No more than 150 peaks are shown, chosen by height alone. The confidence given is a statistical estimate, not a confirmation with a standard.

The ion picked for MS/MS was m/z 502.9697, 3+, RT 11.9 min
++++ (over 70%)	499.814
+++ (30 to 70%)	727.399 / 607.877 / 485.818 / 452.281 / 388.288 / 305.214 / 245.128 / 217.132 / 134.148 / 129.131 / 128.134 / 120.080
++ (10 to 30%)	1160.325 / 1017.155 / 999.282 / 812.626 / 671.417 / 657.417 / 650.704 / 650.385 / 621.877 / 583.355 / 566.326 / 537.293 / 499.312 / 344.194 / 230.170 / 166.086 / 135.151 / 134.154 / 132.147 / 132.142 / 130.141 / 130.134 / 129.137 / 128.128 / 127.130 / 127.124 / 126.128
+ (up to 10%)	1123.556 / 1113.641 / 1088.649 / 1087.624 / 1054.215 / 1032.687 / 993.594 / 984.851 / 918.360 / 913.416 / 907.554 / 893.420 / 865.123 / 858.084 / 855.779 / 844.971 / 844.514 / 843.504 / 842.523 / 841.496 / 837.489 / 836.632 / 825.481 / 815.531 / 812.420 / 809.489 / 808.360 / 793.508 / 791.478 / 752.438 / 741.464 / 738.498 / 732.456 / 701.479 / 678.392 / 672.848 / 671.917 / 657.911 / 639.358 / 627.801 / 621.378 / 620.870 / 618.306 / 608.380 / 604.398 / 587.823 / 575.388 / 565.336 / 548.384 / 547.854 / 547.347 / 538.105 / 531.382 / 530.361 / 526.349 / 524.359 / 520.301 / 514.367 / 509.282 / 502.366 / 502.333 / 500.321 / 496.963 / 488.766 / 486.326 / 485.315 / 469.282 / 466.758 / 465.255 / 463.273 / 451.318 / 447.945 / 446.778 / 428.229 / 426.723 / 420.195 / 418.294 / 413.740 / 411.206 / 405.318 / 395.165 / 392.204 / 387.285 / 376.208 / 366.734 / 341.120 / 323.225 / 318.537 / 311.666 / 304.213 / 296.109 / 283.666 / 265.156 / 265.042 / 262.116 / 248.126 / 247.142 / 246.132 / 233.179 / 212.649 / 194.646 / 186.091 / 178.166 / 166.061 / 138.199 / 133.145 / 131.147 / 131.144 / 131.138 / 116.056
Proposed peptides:
* [+304.2071]-FNK[+304.2071]PFVF (confidence 90%)
Modified residues: a TMTpro tag on the N-terminus and a TMTpro tag on K3
Elemental formula: C63[13C]14H113N11[15N]4O15
Theoretical neutral mass: 1505.8892 Da
Precursor mass error: -1.3 ppm
Matched intensity: 42%
Bond coverage: 5 of 6
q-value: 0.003
Protein: Alpha-1-antitrypsin (SERPINA1, P01009)
Observed mass: 1505.887 Da
Matched peaks:
499.81  b3++
134.15  reporter
129.13  reporter
120.08  imm(F)
305.21  whole tag
128.13  reporter
452.28  b1
130.14  reporter
128.13  reporter
134.15  reporter
566.33  b2
671.42  b6++
130.13  reporter
127.13  reporter
127.12  reporter
129.14  reporter
344.19  int PFV
132.15  reporter
621.88  b5++
135.15  reporter
126.13  reporter
166.09  y1
132.14  reporter
131.14  reporter
496.96  precursor-H2O+++
131.14  reporter
791.48  int NK[+304.2071]PF
509.28  y4
500.32  b3++ M+1
265.16  y2
131.15  reporter
247.14  y2-H2O
133.15  reporter
671.92  b6++ M+1

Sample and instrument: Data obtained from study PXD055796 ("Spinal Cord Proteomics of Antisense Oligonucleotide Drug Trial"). Derived from Homo sapiens. Sample details: run type: fraction series; material: spinal cord tissue; extract: high-pH reversed-phase peptide fraction; fraction: 43. Peptides were generated by digestion with trypsin. Fragmentation by HCD; spectra measured on Orbitrap Astral.